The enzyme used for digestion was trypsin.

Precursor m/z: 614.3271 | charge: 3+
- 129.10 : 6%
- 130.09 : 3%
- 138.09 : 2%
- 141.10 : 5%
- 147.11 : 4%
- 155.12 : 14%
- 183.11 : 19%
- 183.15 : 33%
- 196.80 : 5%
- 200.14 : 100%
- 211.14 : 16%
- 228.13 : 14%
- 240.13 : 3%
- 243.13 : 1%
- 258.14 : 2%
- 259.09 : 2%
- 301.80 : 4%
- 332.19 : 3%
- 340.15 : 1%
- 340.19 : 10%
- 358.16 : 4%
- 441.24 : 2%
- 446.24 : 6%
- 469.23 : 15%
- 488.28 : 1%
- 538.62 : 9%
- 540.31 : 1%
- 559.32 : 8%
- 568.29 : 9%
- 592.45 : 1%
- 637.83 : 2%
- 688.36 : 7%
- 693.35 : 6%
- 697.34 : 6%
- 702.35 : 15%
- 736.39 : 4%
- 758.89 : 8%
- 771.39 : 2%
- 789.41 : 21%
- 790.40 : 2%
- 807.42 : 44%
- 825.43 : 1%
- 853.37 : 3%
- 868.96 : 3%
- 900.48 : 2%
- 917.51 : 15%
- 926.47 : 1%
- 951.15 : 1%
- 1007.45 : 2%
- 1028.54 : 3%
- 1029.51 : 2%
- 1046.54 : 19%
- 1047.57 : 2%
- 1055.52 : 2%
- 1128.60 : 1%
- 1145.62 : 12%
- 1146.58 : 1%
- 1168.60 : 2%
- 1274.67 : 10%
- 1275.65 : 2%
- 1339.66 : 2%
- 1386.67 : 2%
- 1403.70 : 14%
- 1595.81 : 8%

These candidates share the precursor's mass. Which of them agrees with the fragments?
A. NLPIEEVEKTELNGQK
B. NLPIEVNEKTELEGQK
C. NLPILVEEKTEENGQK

Option A.

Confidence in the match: 0.99
Peak labels:
ion	m/z
y1-NH3	130.09
y2(2+)	138.09
y1	147.11
int. LP-CO	183.15
a2	200.14
int. LP	211.14
b2	228.13
int. IE	243.13
y2-NH3	258.14
int. EE	259.09
y3	332.19
int. PIE	340.19
int. EEV	358.16
y4	446.24
int. PIEE	469.23
y14(3+)	538.62
y5	559.32
int. PIEEV	568.29
y11(2+)	637.83
y6	688.36
y12-H2O(2+)	693.35
int. PIEEVE	697.34
y12(2+)	702.35
y13(2+)	758.89
y7-H2O	771.39
y7	789.41
y14(2+)	807.42
y8-NH3	900.48
y8	917.51
y9-H2O	1028.54
y9-NH3	1029.51
y9	1046.54
y10-NH3	1128.60
y10	1145.62
y11	1274.67
y12-NH3	1386.67
y12	1403.70
y14-H2O	1595.81